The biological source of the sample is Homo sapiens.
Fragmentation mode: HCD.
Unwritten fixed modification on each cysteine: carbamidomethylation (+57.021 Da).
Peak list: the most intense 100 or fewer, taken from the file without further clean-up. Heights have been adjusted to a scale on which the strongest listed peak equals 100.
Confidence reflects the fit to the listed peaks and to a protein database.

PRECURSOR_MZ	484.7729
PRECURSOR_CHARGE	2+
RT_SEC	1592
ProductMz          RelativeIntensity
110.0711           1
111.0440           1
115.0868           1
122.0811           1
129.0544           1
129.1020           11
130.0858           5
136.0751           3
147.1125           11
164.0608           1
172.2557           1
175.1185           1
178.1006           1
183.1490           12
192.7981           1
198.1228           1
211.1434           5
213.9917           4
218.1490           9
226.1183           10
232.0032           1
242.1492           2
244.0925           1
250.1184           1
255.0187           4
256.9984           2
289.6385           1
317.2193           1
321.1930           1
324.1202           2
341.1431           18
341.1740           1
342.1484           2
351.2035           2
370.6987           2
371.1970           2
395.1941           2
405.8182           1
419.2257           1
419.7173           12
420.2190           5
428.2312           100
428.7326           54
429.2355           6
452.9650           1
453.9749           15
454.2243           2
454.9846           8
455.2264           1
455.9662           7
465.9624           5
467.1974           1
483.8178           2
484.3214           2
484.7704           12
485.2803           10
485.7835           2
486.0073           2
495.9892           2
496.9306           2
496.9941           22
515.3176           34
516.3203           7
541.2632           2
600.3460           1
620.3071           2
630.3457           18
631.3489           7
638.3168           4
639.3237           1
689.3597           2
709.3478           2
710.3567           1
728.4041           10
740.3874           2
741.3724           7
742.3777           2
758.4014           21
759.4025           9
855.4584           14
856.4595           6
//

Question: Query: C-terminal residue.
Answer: K = lysine.

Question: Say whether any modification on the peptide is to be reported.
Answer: No reportable modification.

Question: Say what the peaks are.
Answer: 147.11 y1 +K | 218.15 y2 +A | 317.22 y3 +V | 515.32 y5 +PT | 630.35 y6 +D | 758.40 y7 +Q | 855.46 y8 +P | 428.23 y8++ | 211.14 b2 +LP | 454.22 b4 +QD | 129.10 y1-H2O | 130.09 y1-NH3 | 740.39 y7-H2O | 741.37 y7-NH3 | 370.70 y7-H2O++ | 419.23 y8-H2O++ | 419.72 y8-NH3++ | 321.19 b3-H2O | 183.15 a2 | 484.77 precursor++ | 198.12 internal PQ-CO | 226.12 internal PQ | 244.09 internal QD | 341.14 internal PQD | 638.32 internal PQDPTV | 342.15 internal PQD iso1 | 420.22 y8-NH3++ iso1 | 428.73 y8++ iso1 | 429.24 y8++ iso2 | 516.32 y5 iso1 | 631.35 y6 iso1 | 639.32 internal PQDPTV iso1 | 742.38 y7-NH3 iso1 | 759.40 y7 iso1 | 856.46 y8 iso1

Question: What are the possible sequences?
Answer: LPQDPTVAK
Posterior probability: 0.99